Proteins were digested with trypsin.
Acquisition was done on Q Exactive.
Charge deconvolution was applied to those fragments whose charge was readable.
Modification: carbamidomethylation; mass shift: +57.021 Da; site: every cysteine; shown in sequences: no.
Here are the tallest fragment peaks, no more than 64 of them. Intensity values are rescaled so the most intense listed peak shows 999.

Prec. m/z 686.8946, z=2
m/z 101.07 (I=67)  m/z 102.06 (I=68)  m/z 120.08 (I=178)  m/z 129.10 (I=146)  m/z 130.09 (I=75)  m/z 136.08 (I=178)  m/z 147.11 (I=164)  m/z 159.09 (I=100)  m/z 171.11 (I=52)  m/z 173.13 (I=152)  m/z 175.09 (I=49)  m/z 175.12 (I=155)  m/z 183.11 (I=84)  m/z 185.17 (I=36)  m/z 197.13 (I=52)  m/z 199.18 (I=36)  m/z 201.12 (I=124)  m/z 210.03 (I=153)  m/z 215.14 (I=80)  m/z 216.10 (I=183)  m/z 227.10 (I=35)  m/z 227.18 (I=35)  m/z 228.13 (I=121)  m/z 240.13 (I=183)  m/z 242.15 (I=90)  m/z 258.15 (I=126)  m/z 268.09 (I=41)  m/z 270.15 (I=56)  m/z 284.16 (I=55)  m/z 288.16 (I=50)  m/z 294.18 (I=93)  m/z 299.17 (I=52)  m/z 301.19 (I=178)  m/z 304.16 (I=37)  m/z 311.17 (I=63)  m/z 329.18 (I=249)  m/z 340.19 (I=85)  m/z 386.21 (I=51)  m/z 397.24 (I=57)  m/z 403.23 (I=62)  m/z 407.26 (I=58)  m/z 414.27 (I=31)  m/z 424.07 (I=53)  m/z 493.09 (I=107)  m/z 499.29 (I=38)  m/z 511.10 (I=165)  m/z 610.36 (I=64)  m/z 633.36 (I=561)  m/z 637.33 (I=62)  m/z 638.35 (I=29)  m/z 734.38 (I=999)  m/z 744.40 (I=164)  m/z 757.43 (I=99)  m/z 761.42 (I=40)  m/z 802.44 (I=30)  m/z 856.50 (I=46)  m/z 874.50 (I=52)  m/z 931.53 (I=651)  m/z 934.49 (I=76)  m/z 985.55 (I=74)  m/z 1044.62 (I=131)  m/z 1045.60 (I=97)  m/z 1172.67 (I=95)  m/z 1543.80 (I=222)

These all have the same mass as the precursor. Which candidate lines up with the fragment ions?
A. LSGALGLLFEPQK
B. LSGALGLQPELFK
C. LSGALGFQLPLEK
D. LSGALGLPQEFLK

The answer is B, LSGALGLQPELFK.

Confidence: 0.99
Peak identities: 147.11 [y1], 294.18 [y2], 407.26 [y3], 633.36 [y5], 761.42 [y6], 874.50 [y7], 931.53 [y8], 1044.62 [y9], 1172.67 [y11], 201.12 [b2], 258.15 [b3], 329.18 [b4], 499.29 [b6], 129.10 [y1-H2O], 130.09 [y1-NH3], 744.40 [y6-NH3], 856.50 [y7-H2O], 183.11 [b2-H2O], 240.13 [b3-H2O], 311.17 [b4-H2O], 173.13 [a2], 301.19 [a4], 171.11 [int LG], 216.10 [int SGA], 227.10 [int PE], 242.15 [int LQ], 299.17 [int GLQ], 340.19 [int PEL], 101.07 [imm Q], 102.06 [imm E], 120.08 [imm F]